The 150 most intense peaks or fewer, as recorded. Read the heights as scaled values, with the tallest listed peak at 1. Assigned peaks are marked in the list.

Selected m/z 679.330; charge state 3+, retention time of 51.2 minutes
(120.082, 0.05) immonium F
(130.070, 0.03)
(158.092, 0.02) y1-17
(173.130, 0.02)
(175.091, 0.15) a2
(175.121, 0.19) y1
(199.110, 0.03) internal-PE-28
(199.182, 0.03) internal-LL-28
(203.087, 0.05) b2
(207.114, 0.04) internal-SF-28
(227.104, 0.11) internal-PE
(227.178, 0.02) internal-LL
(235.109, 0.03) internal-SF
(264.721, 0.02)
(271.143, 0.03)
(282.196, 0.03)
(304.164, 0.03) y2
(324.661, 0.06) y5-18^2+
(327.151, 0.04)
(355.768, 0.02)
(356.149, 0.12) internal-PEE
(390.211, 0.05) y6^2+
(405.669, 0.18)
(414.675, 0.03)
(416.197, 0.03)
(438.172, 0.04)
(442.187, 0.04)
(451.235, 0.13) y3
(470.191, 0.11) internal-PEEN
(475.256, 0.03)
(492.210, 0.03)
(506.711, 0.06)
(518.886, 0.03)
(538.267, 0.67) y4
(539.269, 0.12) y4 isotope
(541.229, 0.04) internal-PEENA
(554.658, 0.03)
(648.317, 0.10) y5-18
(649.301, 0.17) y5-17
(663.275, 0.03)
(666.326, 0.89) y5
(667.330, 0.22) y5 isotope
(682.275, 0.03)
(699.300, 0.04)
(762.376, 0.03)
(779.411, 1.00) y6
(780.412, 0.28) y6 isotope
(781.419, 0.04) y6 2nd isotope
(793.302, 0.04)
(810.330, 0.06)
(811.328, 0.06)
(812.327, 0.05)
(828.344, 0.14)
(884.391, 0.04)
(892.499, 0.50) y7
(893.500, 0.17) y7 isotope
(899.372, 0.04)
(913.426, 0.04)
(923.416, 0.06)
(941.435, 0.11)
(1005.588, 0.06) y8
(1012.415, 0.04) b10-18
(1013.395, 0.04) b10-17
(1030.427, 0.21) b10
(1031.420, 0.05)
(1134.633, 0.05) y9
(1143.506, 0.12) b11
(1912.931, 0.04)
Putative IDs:
1. MAPEENAGTELLLQSFER as its M+1 isotope - 0.70
2. MAPEEN[+0.9840]AGTELLLQSFER - 0.20
A deamidated peptide is hard to tell from a heavier isotope of the unmodified one.
Protein: Protein-lysine N-methyltransferase EEF2KMT (EEF2KMT, Q96G04)
Location: 1-18
Species: Homo sapiens
Precursor neutral mass: 2034.968 Da (M+1 peak)

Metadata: The analysed material came from Homo sapiens. Proteins were proteolysed with trypsin. MS2 fragmentation method: HCD.